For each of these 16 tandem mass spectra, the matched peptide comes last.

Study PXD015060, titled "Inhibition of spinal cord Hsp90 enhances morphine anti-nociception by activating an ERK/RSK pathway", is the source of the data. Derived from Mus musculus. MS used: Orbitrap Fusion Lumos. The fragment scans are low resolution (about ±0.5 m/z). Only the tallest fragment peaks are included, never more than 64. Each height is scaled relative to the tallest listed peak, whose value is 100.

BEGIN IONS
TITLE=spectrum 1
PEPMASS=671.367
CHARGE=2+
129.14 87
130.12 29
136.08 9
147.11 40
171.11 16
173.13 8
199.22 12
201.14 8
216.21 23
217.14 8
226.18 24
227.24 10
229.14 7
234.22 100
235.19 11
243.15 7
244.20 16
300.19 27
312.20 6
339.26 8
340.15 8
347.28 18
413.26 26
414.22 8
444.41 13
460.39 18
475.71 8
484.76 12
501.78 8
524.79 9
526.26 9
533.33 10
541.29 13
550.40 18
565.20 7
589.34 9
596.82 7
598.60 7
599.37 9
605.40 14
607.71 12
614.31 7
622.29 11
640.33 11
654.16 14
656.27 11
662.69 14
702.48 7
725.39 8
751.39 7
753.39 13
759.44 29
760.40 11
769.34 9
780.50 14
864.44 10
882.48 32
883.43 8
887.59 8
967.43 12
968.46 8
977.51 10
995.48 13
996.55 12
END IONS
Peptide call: [Ammonia-loss]-QDLDKGLELISK
Estimated probability: 99%
Modifications: ammonia loss on the N-terminus | Monoisotopic mass: 1340.7187 Da | Organism: Mus musculus | Order not fixed by the main ion series: Q1-L3
Ions assigned: y(1) = 147.11; y(2) = 234.22; y(3) = 347.28; y(4) = 460.39; y(5) = 589.34; y(6) = 702.48; y(7) = 759.44; y(8) = 887.59; y(8)(2+) = 444.41; y(9)(2+) = 501.78; b(3) = 340.15; b(6) = 640.33; b(7) = 753.39; b(8) = 882.48; b(9) = 995.48; y(1)-H2O = 129.14; y(2)-H2O = 216.21; b(5)-H2O = 565.20; b(6)-H2O = 622.29; b(8)-H2O = 864.44; b(9)-H2O = 977.51; a(3) = 312.20; a(7) = 725.39; p-H2O(2+) = 662.69; y(7) 13C = 760.40; b(8) 13C = 883.43

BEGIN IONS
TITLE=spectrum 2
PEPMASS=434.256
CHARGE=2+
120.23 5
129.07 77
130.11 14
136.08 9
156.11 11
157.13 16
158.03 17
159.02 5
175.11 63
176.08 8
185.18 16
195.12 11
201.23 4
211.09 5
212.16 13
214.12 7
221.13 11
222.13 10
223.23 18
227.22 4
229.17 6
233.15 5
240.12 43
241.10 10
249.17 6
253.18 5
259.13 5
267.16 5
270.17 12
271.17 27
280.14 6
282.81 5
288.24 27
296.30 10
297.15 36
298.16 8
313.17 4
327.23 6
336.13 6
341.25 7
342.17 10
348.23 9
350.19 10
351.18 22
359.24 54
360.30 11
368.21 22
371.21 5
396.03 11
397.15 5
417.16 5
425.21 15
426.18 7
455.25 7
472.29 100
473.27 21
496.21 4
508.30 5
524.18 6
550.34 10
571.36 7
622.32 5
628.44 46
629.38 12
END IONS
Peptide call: [Ammonia-loss]-QQGVLALR
Estimated probability: 99%
Modifications: ammonia loss on the N-terminus | Monoisotopic mass: 866.4974 Da | Organism: Mus musculus | Order not fixed by the main ion series: Q1-Q2
Ions assigned: y(1) = 175.11; y(2) = 288.24; y(3) = 359.24; y(4) = 472.29; y(5) = 571.36; y(6) = 628.44; b(2) = 240.12; b(3) = 297.15; y(1)-H2O = 157.13; y(2)-H2O = 270.17; y(2)-NH3 = 271.17; y(3)-H2O = 341.25; y(3)-NH3 = 342.17; b(3)-NH3 = 280.14; a(2) = 212.16; a(4) = 368.21; p-H2O(2+) = 425.21; y(3) 13C = 360.30; y(4) 13C = 473.27; y(6) 13C = 629.38

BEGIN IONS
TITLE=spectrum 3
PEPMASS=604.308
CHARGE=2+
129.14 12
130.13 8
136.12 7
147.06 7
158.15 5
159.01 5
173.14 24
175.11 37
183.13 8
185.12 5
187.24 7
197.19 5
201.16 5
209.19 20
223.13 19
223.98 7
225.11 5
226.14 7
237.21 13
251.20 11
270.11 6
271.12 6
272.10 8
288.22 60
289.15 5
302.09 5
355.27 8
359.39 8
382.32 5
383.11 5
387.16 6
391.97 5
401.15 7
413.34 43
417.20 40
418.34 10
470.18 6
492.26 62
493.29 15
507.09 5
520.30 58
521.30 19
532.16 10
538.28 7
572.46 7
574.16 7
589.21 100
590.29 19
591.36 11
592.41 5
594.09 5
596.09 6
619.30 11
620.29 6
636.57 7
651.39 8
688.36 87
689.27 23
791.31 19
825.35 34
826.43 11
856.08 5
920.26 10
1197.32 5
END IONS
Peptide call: [Ammonia-loss]-QGTLHVGDEIR
Estimated probability: 99%
Modifications: ammonia loss on the N-terminus | Monoisotopic mass: 1206.5993 Da | Organism: Mus musculus | Order not fixed by the main ion series: Q1-T3
Ions assigned: y(1) = 175.11; y(2) = 288.22; y(3) = 417.20; y(4) = 532.16; y(5) = 589.21; y(6) = 688.36; y(7) = 825.35; y(7)(2+) = 413.34; b(3) = 270.11; b(6) = 619.30; b(8) = 791.31; b(9) = 920.26; y(1)-NH3 = 158.15; y(2)-NH3 = 271.12; a(4) = 355.27; a(5) = 492.26; b(5) or y(9)(2+) = 520.30; y(3) 13C = 418.34; y(5) 13C = 590.29; y(6) 13C = 689.27; y(7) 13C = 826.43

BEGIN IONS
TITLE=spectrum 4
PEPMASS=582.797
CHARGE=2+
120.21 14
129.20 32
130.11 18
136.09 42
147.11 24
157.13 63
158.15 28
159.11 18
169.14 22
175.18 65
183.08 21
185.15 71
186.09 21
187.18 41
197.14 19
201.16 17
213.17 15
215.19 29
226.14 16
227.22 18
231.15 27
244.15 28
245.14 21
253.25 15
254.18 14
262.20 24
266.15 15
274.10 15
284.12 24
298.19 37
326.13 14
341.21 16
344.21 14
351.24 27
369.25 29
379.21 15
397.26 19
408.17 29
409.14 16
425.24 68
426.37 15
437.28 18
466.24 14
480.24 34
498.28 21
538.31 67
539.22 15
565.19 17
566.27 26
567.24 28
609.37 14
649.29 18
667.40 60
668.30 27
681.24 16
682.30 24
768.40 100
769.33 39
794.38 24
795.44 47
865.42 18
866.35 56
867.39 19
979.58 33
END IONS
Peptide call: [Ammonia-loss]-QATLTEIYSR
Estimated probability: 99%
Modifications: ammonia loss on the N-terminus | Monoisotopic mass: 1163.5823 Da | Organism: Mus musculus | Order not fixed by the main ion series: Q1-A2
Ions assigned: y(1) = 175.18; y(2) = 262.20; y(3) = 425.24; y(4) = 538.31; y(5) = 667.40; y(6) = 768.40; b(2) = 183.08; b(3) = 284.12; b(4) = 397.26; b(5) = 498.28; y(1)-H2O = 157.13; y(2)-H2O = 244.15; y(3)-NH3 = 408.17; b(3)-H2O = 266.15; b(4)-H2O = 379.21; b(5)-H2O = 480.24; b(6)-H2O = 609.37; a(4) = 369.25; imm Y = 136.09; y(3) 13C = 426.37; y(4) 13C = 539.22; y(5) 13C = 668.30; y(6) 13C = 769.33

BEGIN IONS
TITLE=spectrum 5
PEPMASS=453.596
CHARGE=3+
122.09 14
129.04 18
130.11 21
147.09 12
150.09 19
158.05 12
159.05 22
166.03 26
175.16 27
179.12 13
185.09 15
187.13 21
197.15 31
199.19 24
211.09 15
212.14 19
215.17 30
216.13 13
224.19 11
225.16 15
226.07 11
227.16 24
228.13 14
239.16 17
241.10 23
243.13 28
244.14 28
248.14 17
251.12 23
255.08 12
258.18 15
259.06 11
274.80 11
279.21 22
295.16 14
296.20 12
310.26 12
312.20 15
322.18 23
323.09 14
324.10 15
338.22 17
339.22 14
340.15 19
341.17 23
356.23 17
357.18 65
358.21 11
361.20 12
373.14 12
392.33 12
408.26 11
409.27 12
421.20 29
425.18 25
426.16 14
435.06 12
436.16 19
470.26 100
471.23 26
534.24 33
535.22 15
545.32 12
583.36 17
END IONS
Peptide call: ELIINEILVM[Oxidation]R
Estimated probability: 99%
Modifications: oxidation on M10 | Monoisotopic mass: 1357.7639 Da | Order not fixed by the main ion series: E1-L2, I4-N5
Ions assigned: y(1) = 175.16; y(2) = 322.18; y(3) = 421.20; y(4) = 534.24; b(2) = 243.13; b(3) = 356.23; b(5) = 583.36; b(6)(2+) = 357.18; b(8)(2+) = 470.26; b(2)-H2O = 225.16; b(3)-H2O = 338.22; a(2) = 215.17; y(4) 13C = 535.22

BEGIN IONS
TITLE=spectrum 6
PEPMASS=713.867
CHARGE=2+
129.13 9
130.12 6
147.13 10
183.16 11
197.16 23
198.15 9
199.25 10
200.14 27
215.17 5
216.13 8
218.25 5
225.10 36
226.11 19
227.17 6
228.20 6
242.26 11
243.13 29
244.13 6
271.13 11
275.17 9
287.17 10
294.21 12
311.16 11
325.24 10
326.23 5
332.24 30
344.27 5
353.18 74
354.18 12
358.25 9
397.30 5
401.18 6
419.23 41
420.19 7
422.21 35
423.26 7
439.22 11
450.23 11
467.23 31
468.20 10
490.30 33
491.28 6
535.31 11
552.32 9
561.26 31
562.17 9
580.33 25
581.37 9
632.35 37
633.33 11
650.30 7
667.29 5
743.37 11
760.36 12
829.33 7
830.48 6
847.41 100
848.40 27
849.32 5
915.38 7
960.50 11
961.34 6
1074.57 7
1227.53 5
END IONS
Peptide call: [Ammonia-loss]-QLQNISQAAASGGAK
Estimated probability: 99%
Modifications: ammonia loss on the N-terminus | Monoisotopic mass: 1425.7212 Da | Organism: Mus musculus | Order not fixed by the main ion series: Q1-L2
Ions assigned: y(1) = 147.13; y(2) = 218.25; y(3) = 275.17; y(4) = 332.24; y(5) = 419.23; y(6) = 490.30; y(7) = 561.26; y(8) = 632.35; y(9) = 760.36; y(10) = 847.41; y(11) = 960.50; y(12) = 1074.57; b(2) = 225.10; b(3) = 353.18; b(4) = 467.23; b(5) = 580.33; b(6) = 667.29; y(1)-H2O = 129.13; y(2)-H2O = 200.14; y(5)-H2O = 401.18; y(9)-NH3 = 743.37; y(10)-H2O = 829.33; b(4)-NH3 = 450.23; b(6)-NH3 = 650.30; a(2) = 197.16; a(3) = 325.24; a(4) = 439.22; a(5) = 552.32; b(3) 13C = 354.18; y(5) 13C = 420.19; b(4) 13C = 468.20; y(6) 13C = 491.28; y(7) 13C = 562.17; b(5) 13C = 581.37; y(8) 13C = 633.33; y(11) 13C = 961.34

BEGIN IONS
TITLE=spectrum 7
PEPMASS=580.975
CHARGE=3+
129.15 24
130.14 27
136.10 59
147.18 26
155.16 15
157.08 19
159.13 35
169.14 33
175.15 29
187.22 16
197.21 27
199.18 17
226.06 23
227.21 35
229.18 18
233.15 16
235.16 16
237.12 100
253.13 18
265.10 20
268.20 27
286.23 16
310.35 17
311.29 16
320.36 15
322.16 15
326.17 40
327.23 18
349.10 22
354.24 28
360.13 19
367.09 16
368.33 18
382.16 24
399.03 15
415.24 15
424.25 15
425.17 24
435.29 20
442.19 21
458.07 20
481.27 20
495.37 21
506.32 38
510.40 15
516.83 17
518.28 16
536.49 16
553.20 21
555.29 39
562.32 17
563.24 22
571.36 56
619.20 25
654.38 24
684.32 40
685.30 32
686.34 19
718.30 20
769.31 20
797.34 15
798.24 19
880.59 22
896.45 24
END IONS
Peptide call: WRDPELPEVLAM[Oxidation]LR
Estimated probability: 99%
Modifications: oxidation on M12 | Monoisotopic mass: 1739.9029 Da | Organism: Mus musculus | Order not fixed by the main ion series: W1-P4, E8-V9, M12-L13
Ions assigned: y(1) = 175.15; y(3) = 435.29; y(4) = 506.32; y(5)(2+) = 310.35; y(7)(2+) = 424.25; b(4) = 555.29; b(5) = 684.32; b(6) = 797.34; y(1)-H2O = 157.08; b(2)-NH3 = 326.17; y(6) or b(12)-H2O(2+) = 718.30; imm W = 159.13

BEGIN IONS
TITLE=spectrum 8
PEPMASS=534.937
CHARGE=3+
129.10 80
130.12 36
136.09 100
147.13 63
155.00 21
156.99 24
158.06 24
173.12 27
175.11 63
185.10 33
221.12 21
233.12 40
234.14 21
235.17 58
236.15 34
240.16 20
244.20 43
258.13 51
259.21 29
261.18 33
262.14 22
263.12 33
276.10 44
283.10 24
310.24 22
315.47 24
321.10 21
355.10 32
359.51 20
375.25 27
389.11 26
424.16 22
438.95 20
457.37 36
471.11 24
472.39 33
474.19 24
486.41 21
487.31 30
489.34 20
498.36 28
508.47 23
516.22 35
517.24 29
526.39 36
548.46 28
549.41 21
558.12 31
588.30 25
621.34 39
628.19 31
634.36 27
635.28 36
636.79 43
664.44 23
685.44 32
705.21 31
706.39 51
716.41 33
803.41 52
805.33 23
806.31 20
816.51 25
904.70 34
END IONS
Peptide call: GAM[Oxidation]IFYTSGTTGRPK
Estimated probability: 99%
Modifications: oxidation on M3 | Monoisotopic mass: 1601.7872 Da | Organism: Mus musculus | Order not fixed by the main ion series: F5-T7, G9-T11, G12-R13
Ions assigned: y(1) = 147.13; y(2) = 244.20; y(4) = 457.37; y(7) = 716.41; y(8) = 803.41; y(12)(2+) = 664.44; y(14)(3+) = 516.22; b(2) = 129.10; b(3) = 276.10; b(4) = 389.11; b(3)-H2O = 258.13; imm Y = 136.09

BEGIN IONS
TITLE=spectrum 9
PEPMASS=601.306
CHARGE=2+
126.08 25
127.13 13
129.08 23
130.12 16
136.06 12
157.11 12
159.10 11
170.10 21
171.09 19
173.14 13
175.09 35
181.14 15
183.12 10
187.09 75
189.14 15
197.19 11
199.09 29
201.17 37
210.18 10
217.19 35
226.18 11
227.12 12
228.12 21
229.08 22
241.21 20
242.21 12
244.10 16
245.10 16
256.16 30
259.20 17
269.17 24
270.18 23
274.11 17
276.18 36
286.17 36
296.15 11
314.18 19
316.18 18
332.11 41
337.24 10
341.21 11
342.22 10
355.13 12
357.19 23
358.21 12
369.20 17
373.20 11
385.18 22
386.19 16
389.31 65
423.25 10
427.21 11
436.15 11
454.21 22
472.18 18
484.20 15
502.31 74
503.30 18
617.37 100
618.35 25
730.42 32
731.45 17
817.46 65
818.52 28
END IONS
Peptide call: [Ammonia-loss]-QSGESIDIITR
Estimated probability: 99%
Modifications: ammonia loss on the N-terminus | Monoisotopic mass: 1200.5986 Da | Organism: Mus musculus | Order not fixed by the main ion series: Q1-S2
Ions assigned: y(1) = 175.09; y(2) = 276.18; y(3) = 389.31; y(4) = 502.31; y(5) = 617.37; y(6) = 730.42; y(7) = 817.46; b(2) = 199.09; b(3) = 256.16; b(4) = 385.18; b(5) = 472.18; y(1)-H2O = 157.11; y(2)-NH3 = 259.20; b(2)-H2O = 181.14; b(5)-H2O = 454.21; a(3) = 228.12; a(4) = 357.19; y(4) 13C = 503.30; y(5) 13C = 618.35; y(6) 13C = 731.45; y(7) 13C = 818.52

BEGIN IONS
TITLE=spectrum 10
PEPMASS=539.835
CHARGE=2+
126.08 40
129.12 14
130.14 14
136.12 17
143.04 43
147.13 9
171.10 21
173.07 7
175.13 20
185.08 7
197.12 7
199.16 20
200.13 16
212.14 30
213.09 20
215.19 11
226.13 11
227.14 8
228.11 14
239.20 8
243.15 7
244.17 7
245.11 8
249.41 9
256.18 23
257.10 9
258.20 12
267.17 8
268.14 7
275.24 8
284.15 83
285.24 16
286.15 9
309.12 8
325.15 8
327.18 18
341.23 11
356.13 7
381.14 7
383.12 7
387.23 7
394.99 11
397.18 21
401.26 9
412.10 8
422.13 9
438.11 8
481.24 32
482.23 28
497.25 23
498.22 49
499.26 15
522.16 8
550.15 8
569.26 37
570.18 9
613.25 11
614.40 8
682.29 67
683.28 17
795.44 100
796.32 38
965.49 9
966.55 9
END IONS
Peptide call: IK[Acetyl]IIAPPER
Estimated probability: 90%
Alternative assignments: [Acetyl]-IKIIAPPER (5%)
Modifications: acetylation on K2 | Monoisotopic mass: 1077.6546 Da | Order not fixed by the main ion series: P7-E8
Ions assigned for the first candidate: y(1) = 175.13; y(3) = 401.26; y(4) = 498.22; y(5) = 569.26; y(6) = 682.29; y(7) = 795.44; y(8) = 965.49; b(2) = 284.15; b(3) = 397.18; y(3)-H2O = 383.12; y(4)-NH3 = 481.24; b(2)-NH3 = 267.17; a(2) = 256.18; y(4) 13C = 499.26; y(5) 13C = 570.18; y(6) 13C = 683.28; y(7) 13C = 796.32

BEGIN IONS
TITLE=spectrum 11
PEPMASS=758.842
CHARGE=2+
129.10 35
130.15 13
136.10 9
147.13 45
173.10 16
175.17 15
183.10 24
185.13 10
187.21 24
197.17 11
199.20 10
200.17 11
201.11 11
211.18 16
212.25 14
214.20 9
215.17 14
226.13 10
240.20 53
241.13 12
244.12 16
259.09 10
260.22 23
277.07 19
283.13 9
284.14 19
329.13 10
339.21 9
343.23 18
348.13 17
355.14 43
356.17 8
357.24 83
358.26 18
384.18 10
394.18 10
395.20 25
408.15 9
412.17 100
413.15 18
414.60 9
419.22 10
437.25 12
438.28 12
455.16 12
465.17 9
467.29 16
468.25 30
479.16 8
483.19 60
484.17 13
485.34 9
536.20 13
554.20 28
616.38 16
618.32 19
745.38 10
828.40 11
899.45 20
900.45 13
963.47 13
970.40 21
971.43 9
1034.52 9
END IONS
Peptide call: [Gln->pyro-Glu]-QQDGAAAM[Oxidation]EMQPLK
Estimated probability: 99%
Modifications: cyclisation to pyroglutamate on the N-terminus and oxidation on M8 | Monoisotopic mass: 1515.6698 Da | Organism: Mus musculus | Order not fixed by the main ion series: Q1-Q2, A7-M8
Ions assigned: y(1) = 147.13; y(2) = 260.22; y(3) = 357.24; y(4) = 485.34; y(5) = 616.38; y(6) = 745.38; y(8) = 963.47; y(9) = 1034.52; b(2) = 240.20; b(3) = 355.14; b(4) = 412.17; b(5) = 483.19; b(6) = 554.20; y(1)-H2O = 129.10; y(3)-H2O = 339.21; y(4)-H2O = 467.29; y(4)-NH3 = 468.25; b(4)-H2O = 394.18; b(4)-NH3 = 395.20; b(5)-H2O = 465.17; b(6)-H2O = 536.20; a(4) = 384.18; a(5) = 455.16; b(3) 13C = 356.17; y(3) 13C = 358.26; b(4) 13C = 413.15; b(5) 13C = 484.17

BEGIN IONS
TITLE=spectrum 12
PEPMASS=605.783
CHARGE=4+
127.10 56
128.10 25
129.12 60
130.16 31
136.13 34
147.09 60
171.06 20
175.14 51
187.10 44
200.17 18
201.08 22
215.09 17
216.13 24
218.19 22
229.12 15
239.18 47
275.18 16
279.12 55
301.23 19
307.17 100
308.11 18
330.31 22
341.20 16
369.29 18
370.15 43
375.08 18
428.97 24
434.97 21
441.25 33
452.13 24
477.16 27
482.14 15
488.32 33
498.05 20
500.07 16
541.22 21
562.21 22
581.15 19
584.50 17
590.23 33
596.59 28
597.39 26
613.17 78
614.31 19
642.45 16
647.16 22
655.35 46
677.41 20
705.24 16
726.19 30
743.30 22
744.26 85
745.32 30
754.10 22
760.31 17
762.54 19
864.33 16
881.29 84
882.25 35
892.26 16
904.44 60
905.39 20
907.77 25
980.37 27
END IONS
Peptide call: THMQDLK[Acetyl]DVTNNVHYENYR isolated at M+1
Estimated probability: 98%
Modifications: acetylation on K7 | Monoisotopic mass: 2418.1023 Da | Organism: Mus musculus | Order not fixed by the main ion series: T1-H2, Q4-D5, T10-N12, N17-Y18
Ions assigned: y(1) = 175.14; y(3) = 452.13; y(4) = 581.15; y(5) = 744.26; y(6) = 881.29; y(6)(2+) = 441.25; y(7) = 980.37; y(10)(2+) = 655.35; y(11)(2+) = 705.24; y(12)(2+) = 762.54; y(14)(2+) = 904.44; b(2) = 239.18; b(3) = 370.15; b(5) = 613.17; b(5)(2+) = 307.17; b(6) = 726.19; y(6)-NH3 = 864.33; imm Y = 136.13; b(5) 13C = 614.31; y(5) 13C = 745.32; y(6) 13C = 882.25

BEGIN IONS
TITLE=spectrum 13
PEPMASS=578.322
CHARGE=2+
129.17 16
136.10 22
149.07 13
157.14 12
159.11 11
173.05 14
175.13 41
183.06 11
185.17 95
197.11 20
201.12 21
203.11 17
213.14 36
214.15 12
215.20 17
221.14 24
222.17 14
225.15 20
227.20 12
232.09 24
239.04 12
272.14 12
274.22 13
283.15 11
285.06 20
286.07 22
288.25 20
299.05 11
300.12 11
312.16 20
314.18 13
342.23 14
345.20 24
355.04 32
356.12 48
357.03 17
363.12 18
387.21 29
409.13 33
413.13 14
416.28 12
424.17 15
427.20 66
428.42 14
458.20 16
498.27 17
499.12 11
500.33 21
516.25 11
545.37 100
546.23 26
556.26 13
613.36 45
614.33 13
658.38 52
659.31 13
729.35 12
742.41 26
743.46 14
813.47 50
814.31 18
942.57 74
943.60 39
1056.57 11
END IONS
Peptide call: [Ammonia-loss]-QLSDAISIIGR
Estimated probability: 99%
Modifications: ammonia loss on the N-terminus | Monoisotopic mass: 1154.6295 Da | Organism: Mus musculus | Order not fixed by the main ion series: Q1-L2
Ions assigned: y(1) = 175.13; y(2) = 232.09; y(3) = 345.20; y(4) = 458.20; y(5) = 545.37; y(6) = 658.38; y(7) = 729.35; b(2) = 225.15; b(3) = 312.16; b(4) = 427.20; b(5) = 498.27; y(1)-H2O = 157.14; b(4)-H2O = 409.13; a(2) = 197.11; y(5) 13C = 546.23; y(6) 13C = 659.31

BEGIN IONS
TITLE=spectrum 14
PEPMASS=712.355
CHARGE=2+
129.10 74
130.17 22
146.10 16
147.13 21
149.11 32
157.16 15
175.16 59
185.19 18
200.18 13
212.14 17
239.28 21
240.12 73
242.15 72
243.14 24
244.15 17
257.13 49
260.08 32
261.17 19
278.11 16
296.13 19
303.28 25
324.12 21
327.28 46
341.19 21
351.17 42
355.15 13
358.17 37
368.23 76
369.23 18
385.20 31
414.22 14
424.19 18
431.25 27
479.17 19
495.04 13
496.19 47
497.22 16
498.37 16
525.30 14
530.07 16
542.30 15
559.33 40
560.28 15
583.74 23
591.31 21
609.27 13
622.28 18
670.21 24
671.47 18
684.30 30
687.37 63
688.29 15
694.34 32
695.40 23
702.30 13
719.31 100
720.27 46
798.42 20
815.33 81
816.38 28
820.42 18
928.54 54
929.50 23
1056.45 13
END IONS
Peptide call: [Ammonia-loss]-QQQQLQQQQQR
Estimated probability: 99%
Modifications: ammonia loss on the N-terminus | Monoisotopic mass: 1422.6964 Da | Organism: Mus musculus | Order not fixed by the main ion series: Q1-Q2
Ions assigned: y(1) = 175.16; y(2) = 303.28; y(3) = 431.25; y(4) = 559.33; y(5) = 687.37; y(6) = 815.33; y(7) = 928.54; y(8) = 1056.45; b(2) = 240.12; b(3) = 368.23; b(4) = 496.19; b(5) = 609.27; y(1)-H2O = 157.16; y(3)-NH3 = 414.22; y(4)-NH3 = 542.30; y(6)-NH3 = 798.42; b(3)-NH3 = 351.17; b(4)-NH3 = 479.17; b(5)-H2O = 591.31; a(2) = 212.14; b(3) 13C = 369.23; b(4) 13C = 497.22; y(4) 13C = 560.28; y(5) 13C = 688.29; y(6) 13C = 816.38; y(7) 13C = 929.50

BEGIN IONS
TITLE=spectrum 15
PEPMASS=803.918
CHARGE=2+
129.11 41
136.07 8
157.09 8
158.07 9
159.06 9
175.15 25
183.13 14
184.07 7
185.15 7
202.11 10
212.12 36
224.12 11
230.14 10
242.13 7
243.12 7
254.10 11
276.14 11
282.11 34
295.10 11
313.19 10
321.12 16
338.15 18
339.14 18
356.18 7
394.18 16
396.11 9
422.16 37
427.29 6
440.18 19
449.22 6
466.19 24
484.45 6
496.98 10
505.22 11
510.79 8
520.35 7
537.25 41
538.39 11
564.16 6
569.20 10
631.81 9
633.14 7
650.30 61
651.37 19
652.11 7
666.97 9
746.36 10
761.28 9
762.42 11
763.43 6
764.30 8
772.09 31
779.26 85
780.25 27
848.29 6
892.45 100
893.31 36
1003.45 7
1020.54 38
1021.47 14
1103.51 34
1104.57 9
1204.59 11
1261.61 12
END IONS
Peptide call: [Ammonia-loss]-QVAGTM[Oxidation]KLELAQYR
Estimated probability: 99%
Modifications: ammonia loss on the N-terminus and oxidation on M6 | Monoisotopic mass: 1605.8185 Da | Organism: Mus musculus | Order not fixed by the main ion series: Q1-A3
Ions assigned: y(1) = 175.15; y(2) = 338.15; y(3) = 466.19; y(4) = 537.25; y(5) = 650.30; y(6) = 779.26; y(7) = 892.45; y(8) = 1020.54; y(8)(2+) = 510.79; b(3) = 282.11; b(4) = 339.14; b(5) = 440.18; y(1)-H2O = 157.09; y(1)-NH3 = 158.07; y(3)-NH3 = 449.22; y(4)-NH3 = 520.35; y(6)-H2O = 761.28; y(6)-NH3 = 762.42; y(8)-NH3 = 1003.45; b(5)-H2O = 422.16; b(6)-H2O = 569.20; a(2) = 183.13; a(3) = 254.10; b(4)-H2O or y(2)-NH3 = 321.12; imm Y = 136.07; y(4) 13C = 538.39; y(5) 13C = 651.37; y(6)-NH3 13C = 763.43; y(6) 13C = 780.25; y(7) 13C = 893.31; y(8) 13C = 1021.47

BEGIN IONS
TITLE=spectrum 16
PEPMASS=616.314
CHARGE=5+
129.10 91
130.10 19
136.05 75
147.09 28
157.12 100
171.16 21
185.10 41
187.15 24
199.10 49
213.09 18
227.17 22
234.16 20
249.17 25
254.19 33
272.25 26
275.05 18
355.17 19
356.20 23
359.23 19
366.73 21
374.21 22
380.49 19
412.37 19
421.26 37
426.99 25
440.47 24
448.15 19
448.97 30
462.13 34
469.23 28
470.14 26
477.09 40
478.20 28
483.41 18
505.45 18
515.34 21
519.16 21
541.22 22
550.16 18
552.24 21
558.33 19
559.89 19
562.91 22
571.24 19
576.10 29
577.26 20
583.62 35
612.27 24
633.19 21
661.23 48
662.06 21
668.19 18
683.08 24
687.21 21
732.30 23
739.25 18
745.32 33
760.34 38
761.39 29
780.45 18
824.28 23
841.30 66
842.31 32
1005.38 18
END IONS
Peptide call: ALSDHHVYLEGTLLKPNM[Oxidation]VTPGHACTQK isolated at M+1
Estimated probability: 98%
Modifications: oxidation on M18 | Monoisotopic mass: 3075.5270 Da | Organism: Mus musculus | Order not fixed by the main ion series: A1-L2, D4-H6, Y8-T20, P21-G22, A24-T26
Ions assigned: y(1) = 147.09; y(2) = 275.05; y(5) = 550.16; y(6) = 687.21; y(8) = 841.30; y(8)(2+) = 421.26; b(2) = 185.10; b(3) = 272.25; b(6) = 661.23; b(7) = 760.34; y(1)-H2O = 129.10; a(2) = 157.12; b(8)(2+) or y(4)-NH3 = 462.13; imm Y = 136.05; b(6) 13C = 662.06; y(8) 13C = 842.31